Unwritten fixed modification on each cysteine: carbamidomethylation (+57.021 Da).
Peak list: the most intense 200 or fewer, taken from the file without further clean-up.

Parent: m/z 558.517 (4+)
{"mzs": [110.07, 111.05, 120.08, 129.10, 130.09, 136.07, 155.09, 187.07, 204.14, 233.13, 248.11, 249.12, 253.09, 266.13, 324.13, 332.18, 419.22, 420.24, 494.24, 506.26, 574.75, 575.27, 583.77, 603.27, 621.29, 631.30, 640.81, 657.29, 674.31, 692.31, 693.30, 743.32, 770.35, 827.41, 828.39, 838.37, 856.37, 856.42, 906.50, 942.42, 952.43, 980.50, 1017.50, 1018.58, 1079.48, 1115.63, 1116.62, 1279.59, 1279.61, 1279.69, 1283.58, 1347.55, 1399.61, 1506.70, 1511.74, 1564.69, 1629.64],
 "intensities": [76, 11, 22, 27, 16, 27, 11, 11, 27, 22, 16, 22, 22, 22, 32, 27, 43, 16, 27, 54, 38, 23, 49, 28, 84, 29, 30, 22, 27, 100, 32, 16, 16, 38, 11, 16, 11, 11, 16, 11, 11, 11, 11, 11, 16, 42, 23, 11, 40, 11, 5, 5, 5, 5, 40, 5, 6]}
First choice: HQIDYVAHDSLPYADSSGAGK (0.99)
Explained intensity: 67%
Source protein: Choline-phosphate cytidylyltransferase 1 (CCT1, Q9ZV56)
Organism: Arabidopsis thaliana
Neutral mass: 2230.039 Da
Identified fragments: 110.07 [imm. H], 129.10 [y(1)-18], 130.09 [y(1)-17], 136.07 [imm. Y], 187.07 [int AD], 204.14 [y(2)], 248.11 [b(2)-18], 253.09 [int HD], 266.13 [b(2)], 324.13 [int AHD], 419.22 [y(5)], 494.24 [b(4)], 506.26 [y(6)], 574.75 [b(10)-18^2], 575.27 [b(10)-17^2], 583.77 [b(10)^2], 603.27 [y(7)-18], 621.29 [y(7)], 631.30 [b(11)-18^2], 657.29 [b(5)], 674.31 [y(8)-18], 692.31 [y(8)], 770.35 [b(13)^2], 827.41 [b(7)], 838.37 [y(9)-17], 952.43 [y(10)], 1079.48 [b(9)], 1279.61 [b(11)]

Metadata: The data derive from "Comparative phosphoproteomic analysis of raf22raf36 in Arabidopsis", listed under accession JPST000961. Sample source (organism): Arabidopsis thaliana. Digested with trypsin. The instrument used was TripleTOF 5600.